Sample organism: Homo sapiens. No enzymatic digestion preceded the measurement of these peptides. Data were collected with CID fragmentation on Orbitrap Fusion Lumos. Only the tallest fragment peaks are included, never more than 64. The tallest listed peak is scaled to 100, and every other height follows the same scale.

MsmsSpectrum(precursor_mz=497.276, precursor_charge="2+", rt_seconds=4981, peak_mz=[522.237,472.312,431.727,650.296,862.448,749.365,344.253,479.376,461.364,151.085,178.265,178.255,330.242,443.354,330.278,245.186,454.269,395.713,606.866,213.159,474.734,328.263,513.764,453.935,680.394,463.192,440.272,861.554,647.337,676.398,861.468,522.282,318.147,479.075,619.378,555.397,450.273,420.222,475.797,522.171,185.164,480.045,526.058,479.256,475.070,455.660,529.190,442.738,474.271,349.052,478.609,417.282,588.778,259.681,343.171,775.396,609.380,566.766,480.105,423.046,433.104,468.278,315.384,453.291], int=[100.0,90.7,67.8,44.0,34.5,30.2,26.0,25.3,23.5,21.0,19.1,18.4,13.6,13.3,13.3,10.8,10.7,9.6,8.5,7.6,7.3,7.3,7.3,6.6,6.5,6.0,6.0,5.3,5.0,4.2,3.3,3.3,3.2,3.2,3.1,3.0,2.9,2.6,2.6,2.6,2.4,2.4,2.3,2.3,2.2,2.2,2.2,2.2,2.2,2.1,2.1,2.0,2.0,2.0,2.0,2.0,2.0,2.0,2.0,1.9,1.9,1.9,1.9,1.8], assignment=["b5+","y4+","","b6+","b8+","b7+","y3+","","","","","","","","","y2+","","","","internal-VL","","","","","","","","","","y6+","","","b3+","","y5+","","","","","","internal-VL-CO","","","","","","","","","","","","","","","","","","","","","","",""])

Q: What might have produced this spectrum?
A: GM[+15.9949]IGFQVLL, near certain, 99%

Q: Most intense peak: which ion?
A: m/z 522.237 is b5+: the first 5 residues (GMIGF), charge 1+.

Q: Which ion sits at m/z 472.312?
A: That's y4+ at m/z 472.312, in other words the last 4 residues (QVLL), charge 1+.